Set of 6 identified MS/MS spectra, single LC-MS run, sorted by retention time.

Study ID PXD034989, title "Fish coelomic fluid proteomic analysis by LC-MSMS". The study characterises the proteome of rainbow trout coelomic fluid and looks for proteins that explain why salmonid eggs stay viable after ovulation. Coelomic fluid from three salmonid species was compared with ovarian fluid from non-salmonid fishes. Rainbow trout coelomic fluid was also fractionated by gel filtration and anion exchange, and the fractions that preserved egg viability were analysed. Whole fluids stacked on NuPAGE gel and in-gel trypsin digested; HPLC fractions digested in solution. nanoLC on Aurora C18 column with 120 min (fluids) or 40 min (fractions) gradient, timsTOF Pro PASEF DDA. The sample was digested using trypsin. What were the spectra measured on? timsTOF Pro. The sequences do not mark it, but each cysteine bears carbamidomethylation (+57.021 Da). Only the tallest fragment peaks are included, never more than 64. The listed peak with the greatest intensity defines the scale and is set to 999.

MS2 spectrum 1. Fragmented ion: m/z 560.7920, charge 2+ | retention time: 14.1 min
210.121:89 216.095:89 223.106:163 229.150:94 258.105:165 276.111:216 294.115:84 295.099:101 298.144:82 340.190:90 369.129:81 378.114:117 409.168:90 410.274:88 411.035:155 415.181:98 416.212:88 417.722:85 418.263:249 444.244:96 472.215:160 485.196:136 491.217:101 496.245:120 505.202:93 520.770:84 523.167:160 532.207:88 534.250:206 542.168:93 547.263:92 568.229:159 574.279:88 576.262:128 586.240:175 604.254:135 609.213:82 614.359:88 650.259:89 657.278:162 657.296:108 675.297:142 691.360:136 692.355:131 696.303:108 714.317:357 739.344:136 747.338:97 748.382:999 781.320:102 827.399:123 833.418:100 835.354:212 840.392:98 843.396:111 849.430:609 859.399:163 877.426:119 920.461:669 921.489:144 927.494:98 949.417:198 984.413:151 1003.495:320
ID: VTATGSGEATVK (0.99)
Modifications: none
Theoretical neutral mass: 1119.5772 Da
Labelled peaks: int(GEA) 258.105; y9-H2O^2+ 416.212; y4 418.263; b7 574.279; y7 691.360; y8 748.382; y9 849.430; y10 920.461; y11-H2O 1003.495

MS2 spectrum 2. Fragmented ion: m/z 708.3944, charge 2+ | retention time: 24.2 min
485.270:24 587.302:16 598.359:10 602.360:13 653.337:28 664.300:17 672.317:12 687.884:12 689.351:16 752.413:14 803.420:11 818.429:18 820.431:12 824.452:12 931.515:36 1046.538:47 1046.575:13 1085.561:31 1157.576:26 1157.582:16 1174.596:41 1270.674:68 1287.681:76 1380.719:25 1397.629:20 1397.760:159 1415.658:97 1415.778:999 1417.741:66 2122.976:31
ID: KLQDLTDRDLAK (0.99)
Modifications: none
Theoretical neutral mass: 1414.7780 Da
Labelled peaks: b4 485.270; b5 598.359; y5 602.360; y7 818.429; y8 931.515; y9 1046.538; b9 1085.561; y10-NH3 1157.582; y10 1174.596; y11-NH3 1270.674; y11 1287.681; p 1415.778

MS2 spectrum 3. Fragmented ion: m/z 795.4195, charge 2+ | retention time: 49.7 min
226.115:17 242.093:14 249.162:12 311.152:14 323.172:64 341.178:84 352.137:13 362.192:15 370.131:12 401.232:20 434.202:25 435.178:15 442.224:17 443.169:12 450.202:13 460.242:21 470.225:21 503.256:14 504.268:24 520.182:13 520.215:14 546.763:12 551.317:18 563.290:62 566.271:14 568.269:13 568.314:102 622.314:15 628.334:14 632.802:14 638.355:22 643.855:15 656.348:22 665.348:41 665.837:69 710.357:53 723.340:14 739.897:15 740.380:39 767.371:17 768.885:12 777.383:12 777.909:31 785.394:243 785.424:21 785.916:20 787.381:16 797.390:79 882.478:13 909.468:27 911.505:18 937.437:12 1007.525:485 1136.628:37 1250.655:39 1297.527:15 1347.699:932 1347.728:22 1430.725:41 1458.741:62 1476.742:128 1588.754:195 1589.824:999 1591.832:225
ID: LEPDKPLSFYQPR (0.99)
Modifications: none
Theoretical neutral mass: 1588.8249 Da
Labelled peaks: int(PDK) 341.178; int(EPDK) 470.225; y8^2+ 504.268; int(PDKPL) 551.317; y4 563.290; y9^2+ 568.314; y11-H2O^2+ 665.348; y11-NH3^2+ 665.837; y5 710.357; y6 797.390; y8 1007.525; y10 1250.655; y11 1347.699; y12-H2O 1458.741; y12 1476.742; p 1589.824

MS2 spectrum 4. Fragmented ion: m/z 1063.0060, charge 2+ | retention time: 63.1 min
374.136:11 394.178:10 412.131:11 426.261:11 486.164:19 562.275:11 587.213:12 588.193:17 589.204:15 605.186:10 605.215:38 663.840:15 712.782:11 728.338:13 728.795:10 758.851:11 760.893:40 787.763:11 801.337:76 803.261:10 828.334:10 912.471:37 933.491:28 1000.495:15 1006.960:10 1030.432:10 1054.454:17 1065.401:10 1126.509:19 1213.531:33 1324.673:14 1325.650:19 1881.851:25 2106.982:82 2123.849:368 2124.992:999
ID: QEDMTPVPEVSPPGVQCVR (0.90)
Modifications: only the fixed ones
Theoretical neutral mass: 2123.9980 Da
Labelled peaks: b4-H2O 486.164; y4 562.275; b5-H2O 587.213; b5-NH3 588.193; b5 605.215; y14^2+ 760.893; b7 801.337; y8 912.471; b10 1126.509; b11 1213.531; y12 1324.673; p 2124.992

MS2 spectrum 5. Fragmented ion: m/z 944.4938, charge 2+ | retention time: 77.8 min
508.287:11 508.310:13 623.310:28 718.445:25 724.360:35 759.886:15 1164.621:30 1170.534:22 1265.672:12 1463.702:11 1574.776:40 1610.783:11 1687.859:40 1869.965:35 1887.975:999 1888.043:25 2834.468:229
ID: SILGHDTPDYAPLTFLK (0.90)
Modifications: none
Theoretical neutral mass: 1886.9778 Da
Labelled peaks: b5 508.287; y4 508.310; b6 623.310; y6 718.445; b7 724.360; y10 1164.621; b11 1170.534; y11 1265.672; b14-H2O 1463.702; y14 1574.776; b15-H2O 1610.783; y15 1687.859; p 1887.975

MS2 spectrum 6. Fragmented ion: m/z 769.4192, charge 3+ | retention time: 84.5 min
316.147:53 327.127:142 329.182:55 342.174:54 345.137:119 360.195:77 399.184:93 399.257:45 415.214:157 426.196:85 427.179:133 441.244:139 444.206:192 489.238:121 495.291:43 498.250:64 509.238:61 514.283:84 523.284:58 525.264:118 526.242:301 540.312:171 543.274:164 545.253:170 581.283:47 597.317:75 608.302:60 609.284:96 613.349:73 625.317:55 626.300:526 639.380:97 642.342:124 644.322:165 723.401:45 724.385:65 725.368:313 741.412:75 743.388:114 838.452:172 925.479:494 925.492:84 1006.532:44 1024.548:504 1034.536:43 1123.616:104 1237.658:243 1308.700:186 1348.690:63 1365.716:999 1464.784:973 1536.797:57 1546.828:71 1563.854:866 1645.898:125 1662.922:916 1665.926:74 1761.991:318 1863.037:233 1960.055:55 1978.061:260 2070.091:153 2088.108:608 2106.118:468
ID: TVQDTVVVVGANVVSLVHEANR (0.99)
Modifications: none
Theoretical neutral mass: 2305.2390 Da
Labelled peaks: int(DTV) 316.147; int(QDT-H2O) 327.127; b3 329.182; int(VGAN) 342.174; int(QDT) 345.137; y3 360.195; int(TVVV) 399.257; int(DTVV) 415.214; b4-H2O 426.196; b4-NH3 427.179; b4 444.206; y4 489.238; b5 545.253; y5 626.300; b6 644.322; y14-NH3^2+ 724.385; y6 725.368; b7 743.388; y7 838.452; y8 925.479; y9-H2O 1006.532; y9 1024.548; y10 1123.616; y11 1237.658; y12 1308.700; y13-NH3 1348.690; y13 1365.716; y14 1464.784; y15-NH3 1546.828; y15 1563.854; y16-NH3 1645.898; y16 1662.922; y17 1761.991; y18 1863.037; y19-H2O 1960.055; y19 1978.061; y20-H2O 2088.108; y20 2106.118